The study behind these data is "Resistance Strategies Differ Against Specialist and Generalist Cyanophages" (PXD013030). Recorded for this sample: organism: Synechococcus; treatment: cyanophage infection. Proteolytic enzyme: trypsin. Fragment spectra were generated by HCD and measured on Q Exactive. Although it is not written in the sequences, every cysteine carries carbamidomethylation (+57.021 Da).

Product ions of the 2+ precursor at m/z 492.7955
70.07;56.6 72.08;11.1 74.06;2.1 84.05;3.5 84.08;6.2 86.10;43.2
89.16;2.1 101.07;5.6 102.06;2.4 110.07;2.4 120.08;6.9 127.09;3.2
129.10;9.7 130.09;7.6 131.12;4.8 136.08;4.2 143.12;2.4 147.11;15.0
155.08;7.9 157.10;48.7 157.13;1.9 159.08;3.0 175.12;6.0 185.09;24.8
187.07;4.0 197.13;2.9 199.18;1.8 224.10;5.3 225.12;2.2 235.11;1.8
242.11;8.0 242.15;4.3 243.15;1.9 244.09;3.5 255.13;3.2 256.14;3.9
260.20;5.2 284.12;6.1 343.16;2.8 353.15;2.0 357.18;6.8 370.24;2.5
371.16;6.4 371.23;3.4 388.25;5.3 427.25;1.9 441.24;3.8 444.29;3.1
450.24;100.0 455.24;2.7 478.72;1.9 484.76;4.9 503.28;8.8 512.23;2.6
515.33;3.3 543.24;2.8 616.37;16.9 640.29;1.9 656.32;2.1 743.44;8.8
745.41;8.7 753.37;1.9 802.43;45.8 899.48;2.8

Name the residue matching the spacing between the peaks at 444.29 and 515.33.
Gap: 71.04 | Match: alanine (A) | Residue mass: 71.04

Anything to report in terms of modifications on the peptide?
Modifications to report: none.

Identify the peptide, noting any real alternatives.
LQDLAGVLR
Certainty: 0.98

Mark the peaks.
175.12: y1
444.29: y4
515.33: y5
743.44: y7
242.15: b2
357.18: b3
370.24: y3-NH3
427.25: y8-H2O²⁺
225.12: b2-NH3
72.08: imm(V)
84.05: imm(Q-NH3)
86.10: imm(L/I)
101.07: imm(Q)

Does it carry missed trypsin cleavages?
Zero missed sites.

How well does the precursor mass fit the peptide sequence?
Theory gives m/z 492.7955; the error is then +0.1 ppm.

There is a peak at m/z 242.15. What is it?
m/z 242.15 corresponds to b2, i.e. the first 2 residues (LQ), charge 1+.